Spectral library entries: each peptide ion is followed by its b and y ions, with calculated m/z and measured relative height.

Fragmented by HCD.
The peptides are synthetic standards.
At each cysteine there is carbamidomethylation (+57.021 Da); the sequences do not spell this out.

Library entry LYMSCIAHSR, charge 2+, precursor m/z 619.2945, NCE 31
- [175.119, 50] y(1)
- [262.151, 140] y(2)
- [277.155, 639] b(2)
- [372.185, 80] y(6)++
- [399.210, 190] y(3)
- [408.195, 40] b(3)
- [415.701, 180] y(7)++
- [470.247, 360] y(4)
- [481.221, 430] y(8)++
- [495.227, 20] b(4)
- [562.752, 320] y(9)++
- [583.331, 210] y(5)
- [655.258, 20] b(5)
- [743.362, 290] y(6)
- [830.394, 869] y(7)
- [961.434, 999] y(8)
- [976.438, 20] b(8)
- [1124.498, 130] y(9)

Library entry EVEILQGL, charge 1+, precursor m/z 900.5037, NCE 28
- [132.102, 30] y(1)
- [229.118, 150] b(2)
- [317.182, 230] y(3)
- [358.161, 999] b(3)
- [430.266, 200] y(4)
- [471.245, 859] b(4)
- [543.350, 50] y(5)
- [584.329, 310] b(5)
- [672.393, 30] y(6)
- [712.388, 100] b(6)
- [769.409, 100] b(7)

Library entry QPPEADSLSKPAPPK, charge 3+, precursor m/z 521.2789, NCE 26
- [147.113, 10] y(1)
- [244.166, 30] y(2)
- [255.158, 20] y(5)++
- [341.218, 70] y(3)
- [362.721, 10] y(7)++
- [419.263, 10] y(8)++
- [462.779, 80] y(9)++
- [509.308, 80] y(5)
- [520.293, 80] y(10)++
- [555.811, 140] y(11)++
- [620.333, 100] y(12)++
- [637.403, 10] y(6)
- [668.859, 999] y(13)++
- [708.362, 20] b(14)++
- [724.435, 60] y(7)
- [924.551, 20] y(9)
- [1110.615, 20] y(11)

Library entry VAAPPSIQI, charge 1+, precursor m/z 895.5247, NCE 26
- [242.150, 10] b(3)
- [339.203, 20] b(4)
- [523.287, 60] b(6)
- [557.329, 40] y(5)
- [636.372, 230] b(7)
- [654.382, 999] y(6)
- [725.419, 150] y(7)
- [764.430, 80] b(8)

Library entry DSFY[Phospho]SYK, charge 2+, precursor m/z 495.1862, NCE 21
- [147.113, 100] y(1)
- [203.066, 440] b(2)
- [310.176, 70] y(2)
- [350.135, 50] b(3)
- [394.157, 480] y(5)++
- [397.208, 180] y(3)
- [437.673, 340] y(6)++
- [593.164, 60] b(4)
- [640.238, 869] y(4)
- [787.306, 999] y(5)
- [874.338, 30] y(6)

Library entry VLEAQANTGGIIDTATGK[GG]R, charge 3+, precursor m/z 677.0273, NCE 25
- [175.119, 60] y(1)
- [213.160, 539] b(2)
- [323.685, 10] y(5)++
- [342.202, 220] b(3)
- [374.209, 40] y(6)++
- [413.239, 120] b(4)
- [417.257, 20] y(2)
- [431.723, 70] y(7)++
- [474.278, 270] y(3)
- [488.265, 110] y(8)++
- [541.298, 90] b(5)
- [544.807, 20] y(9)++
- [573.317, 20] y(10)++
- [575.326, 589] y(4)
- [601.828, 60] y(11)++
- [612.335, 80] b(6)
- [646.363, 400] y(5)
- [652.352, 110] y(12)++
- [709.373, 220] y(13)++
- [726.378, 70] b(7)
- [744.892, 360] y(14)++
- [747.411, 400] y(6)
- [808.921, 260] y(15)++
- [827.426, 70] b(8)
- [844.440, 559] y(16)++
- [862.438, 999] y(7)
- [884.447, 30] b(9)
- [908.961, 659] y(17)++
- [941.469, 360] b(10)
- [965.503, 80] y(18)++
- [975.522, 549] y(8)
- [1054.553, 260] b(11)
- [1088.606, 60] y(9)
- [1145.627, 80] y(10)
- [1167.637, 20] b(12)
- [1202.649, 140] y(11)
- [1303.696, 80] y(12)
- [1417.739, 30] y(13)
- [1488.776, 20] y(14)

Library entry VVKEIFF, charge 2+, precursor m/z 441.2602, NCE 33
- [166.086, 999] y(1)
- [199.144, 160] b(2)
- [313.155, 310] y(2)
- [327.239, 90] b(3)
- [426.239, 20] y(3)
- [456.282, 380] b(4)
- [555.281, 20] y(4)
- [569.366, 230] b(5)
- [683.376, 430] y(5)
- [716.434, 60] b(6)
- [782.445, 130] y(6)

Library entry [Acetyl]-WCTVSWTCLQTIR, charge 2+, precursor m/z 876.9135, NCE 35
- [175.119, 430] y(1)
- [288.203, 100] y(2)
- [389.128, 230] b(2)
- [389.251, 180] y(3)
- [490.175, 90] b(3)
- [517.309, 60] y(4)
- [630.393, 100] y(5)
- [790.424, 270] y(6)
- [891.472, 390] y(7)
- [1077.551, 410] y(8)
- [1164.583, 999] y(9)
- [1263.651, 190] y(10)
- [1364.699, 150] y(11)

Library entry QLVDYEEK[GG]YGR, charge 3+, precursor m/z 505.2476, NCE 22
- [175.119, 40] y(1)
- [232.140, 190] y(2)
- [242.150, 130] b(2)
- [319.174, 250] y(4)++
- [341.218, 40] b(3)
- [383.696, 160] y(5)++
- [395.204, 579] y(3)
- [448.217, 170] y(6)++
- [456.245, 40] b(4)
- [529.749, 549] y(7)++
- [587.262, 999] y(8)++
- [619.309, 90] b(5)
- [636.796, 559] y(9)++
- [693.338, 60] y(10)++
- [748.351, 50] b(6)
- [766.384, 240] y(5)
- [877.394, 50] b(7)
- [895.427, 140] y(6)

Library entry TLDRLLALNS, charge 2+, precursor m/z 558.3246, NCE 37
- [106.050, 70] y(1)
- [215.139, 60] b(2)
- [220.093, 240] y(2)
- [300.179, 10] b(5)++
- [333.177, 20] y(3)
- [356.721, 20] b(6)++
- [392.240, 10] b(7)++
- [486.267, 180] b(4)
- [599.351, 170] b(5)
- [712.435, 360] b(6)
- [783.472, 999] b(7)
- [786.483, 10] y(7)
- [896.556, 400] b(8)
- [901.510, 90] y(8)
- [1010.599, 40] b(9)

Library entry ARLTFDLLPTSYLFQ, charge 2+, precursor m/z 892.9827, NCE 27
- [147.076, 150] y(1)
- [294.145, 230] y(2)
- [407.229, 20] y(3)
- [442.277, 20] b(4)
- [564.824, 20] b(10)++
- [570.292, 20] y(4)
- [589.346, 30] b(5)
- [608.340, 50] b(11)++
- [689.872, 240] b(12)++
- [704.373, 100] b(6)
- [746.414, 100] b(13)++
- [817.457, 160] b(7)
- [819.948, 60] b(14)++
- [855.425, 400] y(7)
- [930.541, 999] b(8)
- [968.509, 40] y(8)
- [1128.641, 70] b(10)
- [1215.673, 110] b(11)
- [1378.737, 310] b(12)
- [1491.821, 360] b(13)
- [1638.889, 60] b(14)